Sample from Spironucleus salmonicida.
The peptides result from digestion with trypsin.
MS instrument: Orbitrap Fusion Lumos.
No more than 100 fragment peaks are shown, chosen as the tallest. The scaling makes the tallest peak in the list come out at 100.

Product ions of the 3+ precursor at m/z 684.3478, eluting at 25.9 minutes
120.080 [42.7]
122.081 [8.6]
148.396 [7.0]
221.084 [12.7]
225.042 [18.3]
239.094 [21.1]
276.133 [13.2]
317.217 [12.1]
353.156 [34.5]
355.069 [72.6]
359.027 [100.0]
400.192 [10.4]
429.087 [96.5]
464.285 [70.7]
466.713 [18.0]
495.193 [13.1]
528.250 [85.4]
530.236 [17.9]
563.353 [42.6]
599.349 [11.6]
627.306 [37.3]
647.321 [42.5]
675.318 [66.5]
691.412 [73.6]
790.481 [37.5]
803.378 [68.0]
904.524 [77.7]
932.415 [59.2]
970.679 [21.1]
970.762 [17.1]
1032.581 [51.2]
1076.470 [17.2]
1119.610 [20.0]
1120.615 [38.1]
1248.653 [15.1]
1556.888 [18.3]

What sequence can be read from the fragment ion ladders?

The precursor, m/z 684.3478 with charge state 3+, has neutral mass 2050.022 Da.

Beginning at water plus a proton (19.018), read the y ions from the C-terminus:
y(n) 317.217: +298.199 = a stretch that the mass alone does not identify
y(n) 464.285: +147.068 = F
y(n) 563.353: +99.068 = V
y(n) 691.412: +128.059 = Q
y(n) 790.481: +99.069 = V
y(n) 904.524: +114.043 = N
y(n) 1032.581: +128.057 = a gap that could be Q, or A + G
y(n) 1119.610: +87.029 = S
y(n) 1248.653: +129.043 = E
Difference between MH+ and the last y ion: 802.38 = a stretch that the mass alone does not identify

The b series goes from the N-terminus, and its starting value is a proton (1.007):
b(n) 400.192: +399.185 = a stretch that the mass alone does not identify
b(n) 528.250: +128.058 = Q
b(n) 675.318: +147.068 = F
b(n) 803.378: +128.060 = Q
b(n) 932.415: +129.037 = E
b(n) 1076.470: +144.055 = a gap that could be G + S

The complement of y 1032.581 lies 57.01 from b 1076.470: G
The complement of y 904.524 lies 71.04 from b 1076.470: A

These steps get as far as <gap 399.185>QFQESGANVQVF<gap 298.199>, leaving the gaps open.

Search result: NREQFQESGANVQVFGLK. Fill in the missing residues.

399.185 = NRE (calculated 399.187)
298.199 = GLK (calculated 298.200)
Its calculated mass is 2050.023 Da, and the precursor gives 2050.022.

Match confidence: 99%
Fragment assignments:
ion	m/z
b4	528.250
y8	904.524
y6	691.412
y4	464.285
b6	803.378
b5	675.318
b7	932.415
y10	1032.581
imm. F	120.080
y5	563.353
a5	647.321
y7	790.481
y11	1119.610
b7(2+)	466.713
b9	1076.470
y12	1248.653
int. QF	276.133
y3	317.217
b3	400.192